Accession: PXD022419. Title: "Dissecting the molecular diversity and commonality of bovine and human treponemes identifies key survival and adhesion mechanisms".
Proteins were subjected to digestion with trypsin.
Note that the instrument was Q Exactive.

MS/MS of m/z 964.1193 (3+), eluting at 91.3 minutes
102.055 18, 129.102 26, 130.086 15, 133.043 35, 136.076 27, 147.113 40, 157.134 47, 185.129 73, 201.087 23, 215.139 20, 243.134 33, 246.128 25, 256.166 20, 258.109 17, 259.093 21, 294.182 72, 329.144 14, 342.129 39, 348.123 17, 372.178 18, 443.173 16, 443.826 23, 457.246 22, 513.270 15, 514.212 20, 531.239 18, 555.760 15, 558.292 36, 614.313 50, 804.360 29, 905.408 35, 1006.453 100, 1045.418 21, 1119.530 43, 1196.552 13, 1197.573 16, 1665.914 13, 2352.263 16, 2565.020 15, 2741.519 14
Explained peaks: 147.113 y1+ +K, 294.182 y2+ +F, 457.246 y3+ +Y, 558.292 y4+ +T, 804.360 y6+ +MD, 905.408 y7+ +T, 1006.453 y8+ +T, 1119.530 y9+ +L, 185.129 b2+ +AL, 256.166 b3+ +A, 513.270 b6+ +EGA, 614.313 b7+ +T, 129.102 y1-H2O+, 130.086 y1-NH3+, 157.134 a2+, 201.087 internal AE, 215.139 internal LT, 243.134 internal IE, 258.109 internal AEG, 259.093 internal EE, 329.144 internal AEGA, 342.129 internal PED, 348.123 internal TMD, 372.178 internal IEE, 514.212 internal PEDTA, 102.055 imm(E), 133.043 imm(C(cam)), 136.076 imm(Y)
Putative IDs:
1. ALAEGATPEDTAC(cam)IEELLTTMDTYFK - 0.90
Modifications: carbamidomethylation on C13
Chemical formula: C125H196N28O46S2
Theoretical neutral mass: 2889.3300 Da
Mass error: +2.1 ppm
Share of listed intensity explained: 82%
Precursor neutral mass: 2889.336 Da